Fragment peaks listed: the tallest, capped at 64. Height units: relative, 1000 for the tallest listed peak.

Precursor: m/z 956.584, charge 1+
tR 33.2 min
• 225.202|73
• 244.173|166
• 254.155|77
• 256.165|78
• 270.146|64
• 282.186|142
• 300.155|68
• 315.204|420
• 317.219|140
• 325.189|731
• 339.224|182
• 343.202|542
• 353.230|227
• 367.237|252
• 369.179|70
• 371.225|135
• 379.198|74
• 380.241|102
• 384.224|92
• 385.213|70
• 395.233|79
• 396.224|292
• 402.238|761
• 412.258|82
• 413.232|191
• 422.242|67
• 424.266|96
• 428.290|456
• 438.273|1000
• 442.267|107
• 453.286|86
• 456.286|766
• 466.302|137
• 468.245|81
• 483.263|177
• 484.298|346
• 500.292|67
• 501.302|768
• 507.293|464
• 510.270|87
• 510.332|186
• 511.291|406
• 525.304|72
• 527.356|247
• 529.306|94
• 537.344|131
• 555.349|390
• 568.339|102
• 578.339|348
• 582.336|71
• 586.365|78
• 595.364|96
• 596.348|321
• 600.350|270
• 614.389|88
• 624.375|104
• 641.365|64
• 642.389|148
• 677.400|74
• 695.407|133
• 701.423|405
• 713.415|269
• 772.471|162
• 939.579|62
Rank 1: ALASLVSAPK (confidence 99%)
Molecular formula: C43H77N11O13; Monoisotopic mass: 955.5702 Da; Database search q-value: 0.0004; Residues the ladder does not order: A1-L2, P9-K10
Fragment annotation: y2 (244.17), y3 (315.20), y4 (402.24), y5 (501.30), y6 (614.39), y7 (701.42), y8 (772.47), b3 (256.17), b4 (343.20), b5 (456.29), b6 (555.35), b7 (642.39), b8 (713.42), y4-H2O (384.22), y5-NH3 (484.30), b5-H2O (438.27), b6-H2O (537.34), b7-H2O (624.38), b8-H2O (695.41), a5 (428.29), a6 (527.36), parent-NH3 (939.58), internal-ASLV (371.23)

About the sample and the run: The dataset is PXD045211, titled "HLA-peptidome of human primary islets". The sample originates from Homo sapiens. Sample conditions: material: pancreatic islets; clinical group: non-diabetic donor; treatment: none (untreated); extract: HLA class I-bound peptides (W6/32 immunoprecipitation). No protease was used to prepare these peptides. The experiment used timsTOF SCP as its mass spectrometer.